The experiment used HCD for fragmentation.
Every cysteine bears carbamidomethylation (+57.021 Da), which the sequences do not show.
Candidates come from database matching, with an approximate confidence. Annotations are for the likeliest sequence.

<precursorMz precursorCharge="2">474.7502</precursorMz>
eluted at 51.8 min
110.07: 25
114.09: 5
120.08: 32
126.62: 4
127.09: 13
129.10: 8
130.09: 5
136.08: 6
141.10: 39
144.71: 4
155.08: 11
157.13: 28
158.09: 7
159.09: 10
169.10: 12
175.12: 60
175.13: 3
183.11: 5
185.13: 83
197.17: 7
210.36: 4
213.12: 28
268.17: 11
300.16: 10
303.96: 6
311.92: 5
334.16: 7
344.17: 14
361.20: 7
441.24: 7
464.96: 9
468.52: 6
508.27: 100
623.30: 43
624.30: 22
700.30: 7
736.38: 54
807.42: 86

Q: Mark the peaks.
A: 175.12 = y1, 361.20 = y2, 508.27 = y3, 623.30 = y4, 736.38 = y5, 807.42 = y6, 213.12 = b2, 441.24 = b4, 158.09 = y1-17, 344.17 = y2-17, 114.09 = a1, 185.13 = a2, 300.16 = ALD internal, 334.16 = FW internal, 120.08 = immonium F, 159.09 = immonium W

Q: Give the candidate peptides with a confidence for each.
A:
1. (ac)-VALDFWR | secure, 99%

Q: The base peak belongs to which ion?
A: For m/z 508.27, the assignment is y3: the last 3 residues (FWR), charge 1+.

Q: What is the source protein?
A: Torsin-1A (TOR1A, O14656), residues 217 to 223.